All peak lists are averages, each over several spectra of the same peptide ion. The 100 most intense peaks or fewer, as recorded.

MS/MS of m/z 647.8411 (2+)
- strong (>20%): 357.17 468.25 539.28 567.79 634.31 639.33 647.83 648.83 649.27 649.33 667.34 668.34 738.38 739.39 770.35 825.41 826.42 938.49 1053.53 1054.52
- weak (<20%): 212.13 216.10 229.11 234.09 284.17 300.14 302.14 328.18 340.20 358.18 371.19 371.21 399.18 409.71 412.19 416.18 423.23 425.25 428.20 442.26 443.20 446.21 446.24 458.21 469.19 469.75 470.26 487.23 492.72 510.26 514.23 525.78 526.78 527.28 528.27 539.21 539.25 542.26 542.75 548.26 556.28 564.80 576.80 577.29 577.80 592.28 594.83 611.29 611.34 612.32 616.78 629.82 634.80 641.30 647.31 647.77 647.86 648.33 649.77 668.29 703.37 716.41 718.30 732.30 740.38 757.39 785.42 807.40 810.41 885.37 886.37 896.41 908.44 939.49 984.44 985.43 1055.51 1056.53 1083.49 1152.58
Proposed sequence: AAVDLSAGAAPSHK 99%
Modifications: none
Matched intensity: 48%
Cleavages seen: 11 of 13
Stretches of unproven order: G8-A9, H13-K14
Matched peaks:
284.17  y2+ +HK
371.19  y3+ +S
468.25  y4+ +P
539.28  y5+ +A
667.34  y7+ +GA
738.38  y8+ +A
825.41  y9+ +S
938.49  y10+ +L
469.75  y10++
1053.53  y11+ +D
527.28  y11++
1152.58  y12+ +V
576.80  y12++
612.32  y13++ +A
357.17  b4+
470.26  b5+ +L
807.40  y9-H2O+
567.79  y12-H2O++
442.26  a5+
639.33  precursor-NH3++
647.83  precursor++
216.10  internal-SAG
328.18  internal-VDL
358.18  b4+ isotope
648.33  precursor++ isotope
668.34  y7+ isotope
739.39  y8+ isotope
740.38  y8+ 2nd isotope
826.42  y9+ isotope
939.49  y10+ isotope
1054.52  y11+ isotope

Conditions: The sample derives from Zea mays. For these spectra the fragmentation method was CID.